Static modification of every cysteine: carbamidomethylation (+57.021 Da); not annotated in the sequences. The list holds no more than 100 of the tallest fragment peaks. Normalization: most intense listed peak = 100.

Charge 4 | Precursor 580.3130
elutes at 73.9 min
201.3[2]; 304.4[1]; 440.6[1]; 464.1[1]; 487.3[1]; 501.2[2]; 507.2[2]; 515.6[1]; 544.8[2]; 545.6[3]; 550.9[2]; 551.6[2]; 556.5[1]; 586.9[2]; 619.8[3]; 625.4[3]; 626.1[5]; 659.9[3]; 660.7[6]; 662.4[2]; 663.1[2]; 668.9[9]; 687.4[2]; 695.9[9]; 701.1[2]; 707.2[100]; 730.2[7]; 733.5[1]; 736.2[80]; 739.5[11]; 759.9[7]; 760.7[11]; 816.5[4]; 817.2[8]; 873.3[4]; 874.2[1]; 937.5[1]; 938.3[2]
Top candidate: LSDEELIEAFAALQKRAEER
Reliability: very strong
Molecular formula: C100H164N28O35
Cleavages seen: 7 of 19
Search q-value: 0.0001
Interpreted peaks:
- 544.8: y14³⁺
- 550.9: y9²⁺
- 659.9: y11²⁺
- 695.9: y12²⁺
- 736.2: y19³⁺
- 759.9: y13²⁺
- 816.5: y14²⁺
- 873.3: y15²⁺

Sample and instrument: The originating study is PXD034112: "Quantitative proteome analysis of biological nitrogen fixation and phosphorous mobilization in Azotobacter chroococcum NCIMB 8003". Sample conditions: organism: Azotobacter chroococcum; strain: NCIMB 8003; material: cells. The proteins underwent trypsin digestion. Fragment spectra were generated by CID and measured on Orbitrap Fusion. The fragment scans are low resolution (about ±0.5 m/z).